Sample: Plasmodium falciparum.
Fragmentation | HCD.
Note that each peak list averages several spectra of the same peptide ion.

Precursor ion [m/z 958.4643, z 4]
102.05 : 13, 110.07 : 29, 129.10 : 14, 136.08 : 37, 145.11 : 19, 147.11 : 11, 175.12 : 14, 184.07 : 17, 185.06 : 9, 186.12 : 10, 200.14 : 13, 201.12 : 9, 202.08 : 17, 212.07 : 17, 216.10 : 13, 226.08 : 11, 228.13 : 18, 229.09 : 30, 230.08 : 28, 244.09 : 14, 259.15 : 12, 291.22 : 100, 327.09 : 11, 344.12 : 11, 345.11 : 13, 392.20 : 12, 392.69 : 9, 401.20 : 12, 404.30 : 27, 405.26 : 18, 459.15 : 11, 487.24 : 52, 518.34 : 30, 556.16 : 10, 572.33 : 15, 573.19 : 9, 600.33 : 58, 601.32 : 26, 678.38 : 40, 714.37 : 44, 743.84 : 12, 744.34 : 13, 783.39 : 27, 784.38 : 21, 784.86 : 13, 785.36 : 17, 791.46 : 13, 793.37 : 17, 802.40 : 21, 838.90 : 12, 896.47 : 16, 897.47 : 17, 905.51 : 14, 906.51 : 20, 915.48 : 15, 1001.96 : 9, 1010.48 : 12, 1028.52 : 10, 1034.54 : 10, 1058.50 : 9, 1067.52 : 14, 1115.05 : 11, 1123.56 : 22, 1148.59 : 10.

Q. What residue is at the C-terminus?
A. Lysine (K).

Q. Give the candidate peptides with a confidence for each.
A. {"(itraq4)-NNNINSINDDNNVIITNQHNNYNENLC(cam)NIK(itraq4)": 0.99}

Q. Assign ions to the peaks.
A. 102.05 Imm-E, 110.07 Imm-H, 136.08 Imm-Y, 145.11 tag ion, 184.07 internal-NS-H2O, 200.14 internal-NI-CO, 201.12 internal-SI, 202.08 internal-NS, 216.10 internal-TN, 226.08 internal-NE-H2O, 228.13 internal-NI, 229.09 internal-NN, 230.08 internal-ND, 244.09 internal-NE, 259.15 b1, 291.22 y1, 344.12 internal-DNN, 345.11 internal-NDD, 404.30 y2, 459.15 internal-NDDN, 487.24 b3, 518.34 y3, 572.33 a4, 600.33 b4, 601.32 b4 iso1, 678.38 y4, 714.37 b5, 783.39 b6-H2O, 784.38 b6-NH3, 791.46 y5, 838.90 y12(2+), 896.47 b7-H2O, 897.47 b7-H2O iso1, 905.51 y6, 1001.96 y15-NH3(2+), 1010.48 y15(2+), 1028.52 b8, 1034.54 y7, 1058.50 y16-NH3(2+), 1115.05 y17-NH3(2+), 1123.56 y17(2+), 1148.59 y8

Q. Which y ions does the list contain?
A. y1, y2, y3, y4, y5, y6, y7, y8, y12, y15 and y17.

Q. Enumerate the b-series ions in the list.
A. b1, b3, b4, b5 and b8.

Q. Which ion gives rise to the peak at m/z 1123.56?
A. m/z 1123.56 is y17(2+): the last 17 residues (IITNQHNNYNENLCNIK), charge 2+.